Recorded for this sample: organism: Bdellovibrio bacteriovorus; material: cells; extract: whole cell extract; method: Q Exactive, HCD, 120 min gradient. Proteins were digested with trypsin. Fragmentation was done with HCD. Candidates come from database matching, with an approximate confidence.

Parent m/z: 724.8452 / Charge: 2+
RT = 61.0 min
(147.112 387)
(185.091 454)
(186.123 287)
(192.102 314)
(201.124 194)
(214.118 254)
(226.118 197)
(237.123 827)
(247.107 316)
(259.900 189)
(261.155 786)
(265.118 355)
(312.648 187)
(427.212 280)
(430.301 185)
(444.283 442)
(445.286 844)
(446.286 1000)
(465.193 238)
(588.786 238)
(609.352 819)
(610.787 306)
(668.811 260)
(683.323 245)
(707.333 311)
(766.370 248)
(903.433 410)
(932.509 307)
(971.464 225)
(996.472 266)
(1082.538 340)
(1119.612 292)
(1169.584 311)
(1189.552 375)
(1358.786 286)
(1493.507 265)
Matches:
- IDGPYHSAEAFNK	highly likely
Mods: none; Calculated monoisotopic mass: 1447.6732 Da; Precursor mass error: +1.8 ppm; Share of listed intensity explained: 19%; Organism: Bdellovibrio bacteriovorus; Observed mass: 1447.676 Da; Order taken from the database: I1-D2, G3-Y5, S7-F11
What each peak is:
y1	147.112
a2	201.124
y2	261.155
y11^2	610.787
b6	683.323
y7	766.370
y8	903.433